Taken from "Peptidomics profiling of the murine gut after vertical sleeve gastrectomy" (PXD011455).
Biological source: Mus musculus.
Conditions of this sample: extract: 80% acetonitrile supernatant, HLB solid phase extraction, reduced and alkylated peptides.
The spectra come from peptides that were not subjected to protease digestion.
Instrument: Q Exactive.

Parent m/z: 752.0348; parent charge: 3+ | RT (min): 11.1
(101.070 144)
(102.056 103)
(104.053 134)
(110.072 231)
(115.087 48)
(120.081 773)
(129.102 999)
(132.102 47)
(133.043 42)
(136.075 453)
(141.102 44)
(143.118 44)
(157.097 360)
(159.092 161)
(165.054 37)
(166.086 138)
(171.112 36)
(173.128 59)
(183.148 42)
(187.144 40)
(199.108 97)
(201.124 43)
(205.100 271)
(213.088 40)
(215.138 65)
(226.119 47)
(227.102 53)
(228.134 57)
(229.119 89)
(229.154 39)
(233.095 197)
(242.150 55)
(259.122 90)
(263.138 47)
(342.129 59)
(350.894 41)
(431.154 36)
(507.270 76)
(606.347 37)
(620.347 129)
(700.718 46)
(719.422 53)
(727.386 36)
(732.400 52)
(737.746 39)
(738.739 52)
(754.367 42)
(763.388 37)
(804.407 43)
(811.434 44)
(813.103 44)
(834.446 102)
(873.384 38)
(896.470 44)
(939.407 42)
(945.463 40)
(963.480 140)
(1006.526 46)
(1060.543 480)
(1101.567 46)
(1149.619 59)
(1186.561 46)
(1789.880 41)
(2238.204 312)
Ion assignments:
y1+	166.09
y4+	507.27
y5+	620.35
y6+	719.42
y7+	834.45
y8+	963.48
y9+	1060.54
b2+	233.10
a2+	205.10
internal-DPE	342.13
immonium E	102.06
immonium M	104.05
immonium F	120.08
Call: TMFGEKLNGTDPEDVIRNAF 0.90
PTMs: none
Matched intensity: 36%
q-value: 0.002
Order not fixed by the main ion series: T1-M2, F3-D11, R17-A19